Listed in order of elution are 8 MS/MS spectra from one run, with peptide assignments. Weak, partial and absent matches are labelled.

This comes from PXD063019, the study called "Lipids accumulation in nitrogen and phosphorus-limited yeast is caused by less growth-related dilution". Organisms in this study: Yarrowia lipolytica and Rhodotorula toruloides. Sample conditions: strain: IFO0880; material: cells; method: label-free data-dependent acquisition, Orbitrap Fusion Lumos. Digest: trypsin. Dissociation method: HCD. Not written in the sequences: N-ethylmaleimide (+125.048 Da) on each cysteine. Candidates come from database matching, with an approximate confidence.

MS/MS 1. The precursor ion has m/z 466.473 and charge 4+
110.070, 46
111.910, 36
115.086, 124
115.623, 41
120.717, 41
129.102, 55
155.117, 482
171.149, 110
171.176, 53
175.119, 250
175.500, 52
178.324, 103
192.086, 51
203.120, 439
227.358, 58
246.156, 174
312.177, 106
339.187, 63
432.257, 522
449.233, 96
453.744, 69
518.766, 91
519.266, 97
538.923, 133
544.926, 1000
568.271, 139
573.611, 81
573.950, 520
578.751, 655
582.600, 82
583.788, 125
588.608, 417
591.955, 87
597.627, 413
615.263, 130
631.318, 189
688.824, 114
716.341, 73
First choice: none found

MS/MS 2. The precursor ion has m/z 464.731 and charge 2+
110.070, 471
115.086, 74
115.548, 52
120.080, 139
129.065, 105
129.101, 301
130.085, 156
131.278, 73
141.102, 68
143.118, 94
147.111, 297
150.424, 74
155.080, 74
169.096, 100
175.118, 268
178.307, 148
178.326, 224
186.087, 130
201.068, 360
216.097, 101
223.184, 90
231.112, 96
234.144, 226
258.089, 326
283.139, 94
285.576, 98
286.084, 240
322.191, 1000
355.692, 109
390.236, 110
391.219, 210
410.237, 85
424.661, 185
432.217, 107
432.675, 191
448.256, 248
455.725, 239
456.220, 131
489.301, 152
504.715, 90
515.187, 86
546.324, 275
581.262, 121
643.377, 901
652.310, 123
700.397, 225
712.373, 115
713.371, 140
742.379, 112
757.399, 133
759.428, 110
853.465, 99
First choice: CGPGVGVSK
Reliability: 99%
Next best: none close
Modified residues: only the fixed ones
Chemical formula: C39H65N11O13S
Bonds covered: 7 of 8
Explained peaks: {"y1-H2O": 129.101, "y1-NH3": 130.085, "y1": 147.111, "GP internal": 155.080, "a1": 201.068, "y2": 234.144, "a2": 258.089, "b2": 286.084, "y7^2": 322.191, "y4": 390.236, "PGVGV internal": 410.237, "precursor-H2O^2": 455.725, "precursor-NH3^2": 456.220, "y5": 489.301, "y6": 546.324, "y7": 643.377, "y8": 700.397}

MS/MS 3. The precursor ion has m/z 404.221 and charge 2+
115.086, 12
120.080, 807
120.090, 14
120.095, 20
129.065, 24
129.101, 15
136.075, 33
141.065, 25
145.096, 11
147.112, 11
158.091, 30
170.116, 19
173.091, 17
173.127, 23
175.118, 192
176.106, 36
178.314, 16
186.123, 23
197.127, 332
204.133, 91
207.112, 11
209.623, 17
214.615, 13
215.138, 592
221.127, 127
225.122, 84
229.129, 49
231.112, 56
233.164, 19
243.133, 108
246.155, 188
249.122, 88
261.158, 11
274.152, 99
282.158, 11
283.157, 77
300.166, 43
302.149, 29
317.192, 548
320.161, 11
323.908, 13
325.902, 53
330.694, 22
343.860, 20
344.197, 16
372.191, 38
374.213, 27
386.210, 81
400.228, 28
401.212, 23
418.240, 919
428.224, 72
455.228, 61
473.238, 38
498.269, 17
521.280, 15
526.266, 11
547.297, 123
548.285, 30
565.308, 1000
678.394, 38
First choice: ELFTAAR
Reliability: 98%
Next best: none close
Modified residues: none
Chemical formula: C36H58N10O11
Bonds covered: 6 of 6
Explained peaks: {"imm. F": 120.080, "TA-CO internal": 145.096, "y1-NH3": 158.091, "TA internal": 173.091, "y1": 175.118, "y4^2": 209.623, "a2": 215.138, "FT-CO internal": 221.127, "b2-H2O": 225.122, "y2-NH3": 229.129, "FT-H2O internal": 231.112, "LF-CO internal": 233.164, "b2": 243.133, "y2": 246.155, "FT internal": 249.122, "LF internal": 261.158, "y5-H2O^2": 274.152, "y5^2": 283.157, "y3-NH3": 300.166, "FTA-H2O internal": 302.149, "y3": 317.192, "FTA internal": 320.161, "y6-H2O^2": 330.694, "b3-H2O": 372.191, "y4-H2O": 400.228, "y4-NH3": 401.212, "y4": 418.240, "b4-H2O": 473.238, "y5-H2O": 547.297, "y5-NH3": 548.285, "y5": 565.308, "y6": 678.394}

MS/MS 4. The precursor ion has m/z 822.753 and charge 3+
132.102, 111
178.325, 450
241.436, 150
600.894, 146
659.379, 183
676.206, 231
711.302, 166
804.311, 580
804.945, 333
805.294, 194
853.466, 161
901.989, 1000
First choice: SSSAETTPPPPAPSSSLNVPSTARK
Reliability: 60%
Next best: anything else 40%
Explained peaks: {"y6": 659.379, "y16^2": 804.945, "y17^2": 853.466, "y18^2": 901.989}

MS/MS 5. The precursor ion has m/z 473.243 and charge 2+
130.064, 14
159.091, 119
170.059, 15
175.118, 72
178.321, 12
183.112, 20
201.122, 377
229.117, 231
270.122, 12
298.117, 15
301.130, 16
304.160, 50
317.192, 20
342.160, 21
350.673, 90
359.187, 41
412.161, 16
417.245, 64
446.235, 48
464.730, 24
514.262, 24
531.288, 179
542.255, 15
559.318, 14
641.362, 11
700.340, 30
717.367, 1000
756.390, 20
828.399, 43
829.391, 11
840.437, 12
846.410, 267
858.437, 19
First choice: VEWNLER
Reliability: 98%
Next best: none close
Modified residues: none
Chemical formula: C42H64N12O13
Bonds covered: 6 of 6
Explained peaks: {"imm. W": 159.091, "y1": 175.118, "a2": 201.122, "b2": 229.117, "WN internal": 301.130, "y2": 304.160, "y5-NH3^2": 350.673, "y5^2": 359.187, "y3": 417.245, "precursor-NH3^2": 464.730, "y4-NH3": 514.262, "y4": 531.288, "y5-NH3": 700.340, "y5": 717.367, "y6-H2O": 828.399, "y6": 846.410}
Likely co-fragmented peptide: IRELEDTLEAAR [z=3] - y3 317.192, y4 446.235, y5 559.318, b5 641.362, b6 756.390

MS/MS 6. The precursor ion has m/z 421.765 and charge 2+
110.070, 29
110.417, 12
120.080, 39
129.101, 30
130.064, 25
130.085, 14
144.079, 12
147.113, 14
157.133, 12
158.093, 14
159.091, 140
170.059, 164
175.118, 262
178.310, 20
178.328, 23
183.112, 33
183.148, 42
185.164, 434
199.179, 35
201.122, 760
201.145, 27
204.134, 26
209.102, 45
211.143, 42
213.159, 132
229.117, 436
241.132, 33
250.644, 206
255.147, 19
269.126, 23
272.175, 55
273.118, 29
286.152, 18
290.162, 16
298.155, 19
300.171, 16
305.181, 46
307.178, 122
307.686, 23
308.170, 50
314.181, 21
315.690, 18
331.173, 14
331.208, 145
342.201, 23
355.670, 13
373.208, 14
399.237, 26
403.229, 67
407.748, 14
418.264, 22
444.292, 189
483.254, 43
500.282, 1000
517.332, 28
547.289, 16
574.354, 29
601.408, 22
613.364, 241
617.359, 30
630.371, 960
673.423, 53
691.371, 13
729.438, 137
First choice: IVWIGVR
Reliability: 70%
Next best: anything else 30%
Explained peaks: {"y1-NH3": 158.093, "imm. W": 159.091, "y1": 175.118, "a2": 185.164, "b2": 213.159, "y5-NH3^2": 307.178, "y3-NH3": 314.181, "y5^2": 315.690, "y3": 331.208, "b3": 399.237, "y4": 444.292, "y5": 630.371, "y6": 729.438}

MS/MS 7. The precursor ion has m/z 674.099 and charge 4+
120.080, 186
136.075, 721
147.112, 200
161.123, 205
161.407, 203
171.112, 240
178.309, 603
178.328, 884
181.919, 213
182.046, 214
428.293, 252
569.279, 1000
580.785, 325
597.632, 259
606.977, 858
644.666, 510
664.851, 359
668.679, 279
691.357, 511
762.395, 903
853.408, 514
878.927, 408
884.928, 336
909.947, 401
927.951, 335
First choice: QREVVQVWQHYHDLLAAAVESSK
Reliability: 90%
Next best: none close
Modified residues: none
Chemical formula: C120H185N35O36
Bonds covered: 6 of 22
Explained peaks: {"imm. Y": 136.075, "y1": 147.112, "AV internal": 171.112, "b13^3": 569.279, "b14^3": 606.977, "b15^3": 644.666, "y7": 691.357, "y8": 762.395, "b13^2": 853.408, "b14^2": 909.947, "y16^2": 927.951}

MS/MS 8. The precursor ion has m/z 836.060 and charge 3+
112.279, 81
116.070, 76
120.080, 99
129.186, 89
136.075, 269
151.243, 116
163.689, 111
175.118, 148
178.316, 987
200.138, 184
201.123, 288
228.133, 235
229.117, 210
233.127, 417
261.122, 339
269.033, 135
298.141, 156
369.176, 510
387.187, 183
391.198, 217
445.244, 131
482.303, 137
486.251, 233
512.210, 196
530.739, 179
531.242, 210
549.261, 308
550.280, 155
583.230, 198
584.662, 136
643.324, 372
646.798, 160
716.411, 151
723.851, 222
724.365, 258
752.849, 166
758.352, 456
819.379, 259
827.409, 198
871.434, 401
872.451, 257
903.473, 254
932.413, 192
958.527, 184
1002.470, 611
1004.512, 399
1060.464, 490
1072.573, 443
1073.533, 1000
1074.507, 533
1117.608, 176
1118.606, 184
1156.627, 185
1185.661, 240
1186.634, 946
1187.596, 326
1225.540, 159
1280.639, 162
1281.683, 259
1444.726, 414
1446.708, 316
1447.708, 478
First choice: AESHSPPPEQPYLAMLDYYAAR
Reliability: 90%
Next best: none close
Modified residues: none
Chemical formula: C113H164N28O35S
Bonds covered: 8 of 21
Explained peaks: {"imm. Y": 136.075, "y1": 175.118, "PYLA internal": 445.244, "b5": 512.210, "b10^2": 530.739, "b10^2+i": 531.242, "y5": 643.324, "y12^2": 723.851, "b14^2": 752.849, "y6": 758.352, "y7": 871.434, "b9": 932.413, "y8": 1002.470, "b10": 1060.464, "y12": 1446.708, "y12+i": 1447.708}